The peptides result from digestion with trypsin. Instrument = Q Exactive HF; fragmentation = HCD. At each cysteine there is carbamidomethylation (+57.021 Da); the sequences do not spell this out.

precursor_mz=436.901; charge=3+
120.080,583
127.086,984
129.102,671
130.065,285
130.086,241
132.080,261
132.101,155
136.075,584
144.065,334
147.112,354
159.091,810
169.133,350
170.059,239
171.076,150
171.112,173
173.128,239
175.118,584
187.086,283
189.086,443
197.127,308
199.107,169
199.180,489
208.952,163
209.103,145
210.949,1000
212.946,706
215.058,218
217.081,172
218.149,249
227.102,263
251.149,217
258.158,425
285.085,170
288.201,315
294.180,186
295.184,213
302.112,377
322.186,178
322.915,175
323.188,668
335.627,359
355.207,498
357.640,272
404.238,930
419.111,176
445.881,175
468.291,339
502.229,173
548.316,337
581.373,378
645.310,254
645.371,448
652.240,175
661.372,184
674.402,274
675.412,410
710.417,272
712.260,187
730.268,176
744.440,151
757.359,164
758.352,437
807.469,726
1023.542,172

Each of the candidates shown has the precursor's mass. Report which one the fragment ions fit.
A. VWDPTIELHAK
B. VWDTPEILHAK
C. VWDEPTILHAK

Select B (VWDTPEILHAK). Ion matches (b and y): 6 for A, 10 for B and 6 for C.

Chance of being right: 0.99
Peak assignments: y1-H2O = 129.102; y1-NH3 = 130.086; y1 = 147.112; immonium W = 159.091; y2 = 218.149; a2 = 258.158; int(LHA) = 322.186; y3 = 355.207; y7 2+ = 404.238; y4 = 468.291; b4 = 502.229; y5 = 581.373; y6 = 710.417; y7 = 807.469; y9 = 1023.542